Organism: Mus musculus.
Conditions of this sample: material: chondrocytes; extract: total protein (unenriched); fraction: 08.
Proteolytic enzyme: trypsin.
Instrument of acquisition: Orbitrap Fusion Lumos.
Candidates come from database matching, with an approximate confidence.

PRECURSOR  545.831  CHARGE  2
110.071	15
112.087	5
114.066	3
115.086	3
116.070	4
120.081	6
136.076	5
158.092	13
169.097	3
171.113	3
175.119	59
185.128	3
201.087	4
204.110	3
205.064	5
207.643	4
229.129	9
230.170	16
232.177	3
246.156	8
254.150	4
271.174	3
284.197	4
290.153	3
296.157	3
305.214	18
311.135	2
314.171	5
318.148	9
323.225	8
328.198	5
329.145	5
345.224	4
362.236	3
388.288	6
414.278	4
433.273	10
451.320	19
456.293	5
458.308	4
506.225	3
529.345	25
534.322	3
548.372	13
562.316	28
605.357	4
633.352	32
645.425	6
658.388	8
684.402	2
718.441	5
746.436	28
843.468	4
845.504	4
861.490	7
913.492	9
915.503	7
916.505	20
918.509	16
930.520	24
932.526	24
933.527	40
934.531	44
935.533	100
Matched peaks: 112.087: Imm-R-NH3; 158.092: y1-NH3; 175.119: y1; 229.129: y2-NH3; 246.156: y2; 284.197: internal ALV; 305.214: whole tag; 314.171: internal EAL; 328.198: y3-NH3; 345.224: y3; 433.273: b1; 458.308: y4; 529.345: y5; 534.322: a2; 562.316: b2; 605.357: a3; 633.352: b3; 658.388: y6; 718.441: a4; 746.436: b4; 845.504: b5
What it could be:
* [+304.2071]-QEALVAR, 99%
Mods: a TMTpro tag on the N-terminus | Molecular formula: C41[13C]7H84N12[15N]2O14 | Explained intensity: 37% | Bond coverage: 6 of 6 | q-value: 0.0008 | Protein match: Spectrin alpha chain, non-erythrocytic 1 (Sptan1, P16546) | Location: 759-765 | Species: Mus musculus | Precursor neutral mass: 1089.647 Da | Order not fixed by the main ion series: none